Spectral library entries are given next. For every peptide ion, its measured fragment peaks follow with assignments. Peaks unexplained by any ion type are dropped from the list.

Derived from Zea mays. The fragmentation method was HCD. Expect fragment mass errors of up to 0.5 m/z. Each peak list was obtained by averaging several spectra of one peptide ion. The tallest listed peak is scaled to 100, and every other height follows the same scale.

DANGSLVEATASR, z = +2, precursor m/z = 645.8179
733.45 : 100 (y7)
634.43 : 90 (y6)
846.56 : 59 (y8)
505.35 : 41 (y5)
990.61 : 39 (y10)
933.56 : 31 (y9)
734.50 : 25 (y7 isotope)
159.10 : 21 (a2)
635.39 : 21 (y6 isotope)
847.60 : 18 (y8 isotope)
434.31 : 16 (y4)
629.41 : 15 (a7)
187.08 : 15 (b2)
175.19 : 14 (y1)
991.68 : 14 (y10 isotope)
358.17 : 11 (b4)
427.27 : 10 (b5-H2O)
333.23 : 10 (y3)
540.31 : 9 (b6-H2O)
616.43 : 9 (y6-H2O)
934.56 : 8 (y9 isotope)
1104.65 : 8 (y11)
506.32 : 8 (y5 isotope)
262.10 : 6 (y2)
435.30 : 5 (y4 isotope)
Reliability: 99%